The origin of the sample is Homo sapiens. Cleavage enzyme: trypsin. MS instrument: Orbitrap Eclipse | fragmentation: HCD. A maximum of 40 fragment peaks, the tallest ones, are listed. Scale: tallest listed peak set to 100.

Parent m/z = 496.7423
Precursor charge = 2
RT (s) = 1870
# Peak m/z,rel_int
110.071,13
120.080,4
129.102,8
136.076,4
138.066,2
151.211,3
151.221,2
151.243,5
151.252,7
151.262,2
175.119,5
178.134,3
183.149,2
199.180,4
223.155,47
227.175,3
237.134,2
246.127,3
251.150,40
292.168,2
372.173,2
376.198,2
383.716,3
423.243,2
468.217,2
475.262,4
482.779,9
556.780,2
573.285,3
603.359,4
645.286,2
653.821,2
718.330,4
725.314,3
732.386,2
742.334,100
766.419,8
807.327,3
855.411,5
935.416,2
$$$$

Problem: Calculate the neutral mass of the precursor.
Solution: Subtract 1.00728 from the m/z and multiply the result by 2: 991.470 Da.

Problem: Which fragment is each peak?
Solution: 175.12 (y1 +R); 645.29 (y4 +YFC[Carbamidomethyl]); 742.33 (y5 +P); 855.41 (y6 +L); 251.15 (b2 +HL); 725.31 (y5-NH3); 223.16 (a2); 110.07 (H immonium); 120.08 (F immonium); 136.08 (Y immonium)

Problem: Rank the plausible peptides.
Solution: HLPYFC[Carbamidomethyl]R [98%]

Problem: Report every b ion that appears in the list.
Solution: b2.